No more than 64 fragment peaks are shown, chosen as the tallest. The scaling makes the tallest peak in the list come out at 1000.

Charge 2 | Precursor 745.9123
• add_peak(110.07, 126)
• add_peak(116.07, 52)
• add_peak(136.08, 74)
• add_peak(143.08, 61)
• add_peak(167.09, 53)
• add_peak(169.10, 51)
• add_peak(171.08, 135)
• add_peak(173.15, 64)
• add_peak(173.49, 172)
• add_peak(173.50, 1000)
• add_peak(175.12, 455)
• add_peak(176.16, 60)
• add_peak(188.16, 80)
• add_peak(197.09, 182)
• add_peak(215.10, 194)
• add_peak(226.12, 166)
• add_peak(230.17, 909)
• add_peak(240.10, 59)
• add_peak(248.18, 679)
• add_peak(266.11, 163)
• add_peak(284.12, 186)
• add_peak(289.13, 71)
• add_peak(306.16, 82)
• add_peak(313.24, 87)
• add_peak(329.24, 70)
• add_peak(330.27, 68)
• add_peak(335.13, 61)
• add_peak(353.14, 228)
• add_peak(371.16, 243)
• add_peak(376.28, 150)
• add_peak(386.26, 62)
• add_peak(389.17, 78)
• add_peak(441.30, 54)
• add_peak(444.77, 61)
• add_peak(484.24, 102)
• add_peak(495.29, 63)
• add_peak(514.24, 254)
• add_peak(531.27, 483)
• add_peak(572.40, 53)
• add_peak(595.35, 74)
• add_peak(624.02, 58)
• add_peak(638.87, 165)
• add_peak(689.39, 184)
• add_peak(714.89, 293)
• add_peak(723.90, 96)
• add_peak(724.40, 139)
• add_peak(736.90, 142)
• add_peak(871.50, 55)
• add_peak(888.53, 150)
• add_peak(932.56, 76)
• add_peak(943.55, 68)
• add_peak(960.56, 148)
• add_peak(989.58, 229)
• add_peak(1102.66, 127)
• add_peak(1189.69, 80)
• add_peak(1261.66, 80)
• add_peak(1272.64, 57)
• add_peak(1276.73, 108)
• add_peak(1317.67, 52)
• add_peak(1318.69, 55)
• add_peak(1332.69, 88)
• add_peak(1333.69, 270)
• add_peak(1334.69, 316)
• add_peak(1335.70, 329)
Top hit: [Acetyl]-ATSSLTK[TMT6plex]PQMR
Reliability: 99%
Modified residues: acetylation on the N-terminus and a TMT 6/10/11-plex tag on K7; Molecular formula: C60[13C]4H112N17[15N]O20S; Calculated mass: 1489.8126 Da; Protein: Cytochrome c oxidase subunit 6C (COX6C, A1XQT2); Order taken from the database: P8-Q9
Peak assignments:
175.12,y1
197.09,b2-H2O
215.10,b2
230.17,whole tag
284.12,b3-H2O
289.13,y2-NH3
306.16,y2
371.16,b4-H2O
389.17,b4
444.77,y5^2
484.24,b5-H2O
495.29,y6^2
514.24,y4-NH3
531.27,y4
572.40,int LTK[TMT6plex]
595.35,y8^2
638.87,y9^2
689.39,y10^2
736.90,precursor-H2O^2
871.50,y5-NH3
888.53,y5
932.56,a7
960.56,b7
989.58,y6
1102.66,y7
1189.69,y8
1276.73,y9

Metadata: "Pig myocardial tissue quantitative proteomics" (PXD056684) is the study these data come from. Organism of origin: Sus scrofa domesticus. Proteins were proteolysed with trypsin. These are HCD spectra acquired on Orbitrap Fusion.